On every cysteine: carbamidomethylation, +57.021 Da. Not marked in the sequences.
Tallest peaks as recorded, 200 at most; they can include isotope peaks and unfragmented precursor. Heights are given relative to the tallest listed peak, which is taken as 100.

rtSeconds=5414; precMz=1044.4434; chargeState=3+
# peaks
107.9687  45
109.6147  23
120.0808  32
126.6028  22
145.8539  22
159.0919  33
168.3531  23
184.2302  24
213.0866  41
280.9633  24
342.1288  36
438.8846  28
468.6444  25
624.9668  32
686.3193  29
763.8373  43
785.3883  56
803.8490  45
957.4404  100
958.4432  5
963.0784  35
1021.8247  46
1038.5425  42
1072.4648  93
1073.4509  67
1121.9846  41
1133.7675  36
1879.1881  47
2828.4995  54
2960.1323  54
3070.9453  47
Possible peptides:
  WDLWM[Oxidation]HSQVGSFDPDEIDGDVSNFYR (40%)
  W[Oxidation]DLWMHSQVGSFDPDEIDGDVSNFYR (10%)
  WDLW[Oxidation]MHSQVGSFDPDEIDGDVSNFYR (10%)
Neutral mass: 3130.308 Da
Matched peaks under the best match:
686.3193	y5
785.3883	y6
957.4404	y8
1072.4648	y9
763.8373	y13^2+
342.1288	int(PDE)
120.0808	Imm-F
159.0919	Imm-W
958.4432	y8 iso1

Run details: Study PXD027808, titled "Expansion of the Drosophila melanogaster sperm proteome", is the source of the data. The sample was sourced from Drosophila melanogaster. Sample details: strain: w1118; material: sperm from seminal vesicles; time: 7 days old; medium: cornmeal medium. Cleaved with trypsin. These spectra were measured on Q Exactive.